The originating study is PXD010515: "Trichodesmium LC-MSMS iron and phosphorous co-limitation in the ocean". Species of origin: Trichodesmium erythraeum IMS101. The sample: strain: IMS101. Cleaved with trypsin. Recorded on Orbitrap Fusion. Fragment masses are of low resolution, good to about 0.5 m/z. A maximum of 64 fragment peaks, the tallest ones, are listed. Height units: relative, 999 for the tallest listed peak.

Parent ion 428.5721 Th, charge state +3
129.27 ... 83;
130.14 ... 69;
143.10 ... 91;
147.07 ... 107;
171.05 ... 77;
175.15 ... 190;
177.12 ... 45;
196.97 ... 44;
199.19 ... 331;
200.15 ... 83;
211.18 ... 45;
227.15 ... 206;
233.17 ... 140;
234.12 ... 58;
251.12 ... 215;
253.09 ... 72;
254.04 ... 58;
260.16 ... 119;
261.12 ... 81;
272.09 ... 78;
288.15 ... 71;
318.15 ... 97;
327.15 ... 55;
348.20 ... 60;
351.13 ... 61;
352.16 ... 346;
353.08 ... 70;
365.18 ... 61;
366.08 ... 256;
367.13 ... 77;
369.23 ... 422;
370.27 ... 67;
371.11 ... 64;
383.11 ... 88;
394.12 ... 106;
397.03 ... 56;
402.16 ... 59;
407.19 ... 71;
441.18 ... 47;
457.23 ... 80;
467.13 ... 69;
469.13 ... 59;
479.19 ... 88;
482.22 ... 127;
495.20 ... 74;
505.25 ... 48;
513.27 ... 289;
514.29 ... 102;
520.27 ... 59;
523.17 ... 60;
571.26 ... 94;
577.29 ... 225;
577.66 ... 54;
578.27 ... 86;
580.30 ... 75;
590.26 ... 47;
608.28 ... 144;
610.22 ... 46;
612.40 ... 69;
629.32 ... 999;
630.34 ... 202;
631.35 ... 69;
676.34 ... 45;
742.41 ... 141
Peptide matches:
- LHDLEVGLM(ox)LK (very high)
Modifications: oxidation on M9 | Matched intensity: 22% | Cleavages seen: 9 of 10 | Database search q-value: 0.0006 | Protein match: Carbamoyl phosphate synthase large chain (carB, Q110M4) | Protein positions: 988-998 | Taxon: Trichodesmium erythraeum | Precursor neutral mass: 1282.694 Da | Order not shown by the fragments: L1-H2
Fragment matches:
  147.07 y1
  233.17 b2-H2O
  251.12 b2
  260.16 y2
  366.08 b3
  367.13 b3 iso1
  383.11 b7²⁺
  407.19 y3
  479.19 b4
  520.27 y4
  577.29 y5
  590.26 b5-H2O
  608.28 b5
  676.34 y6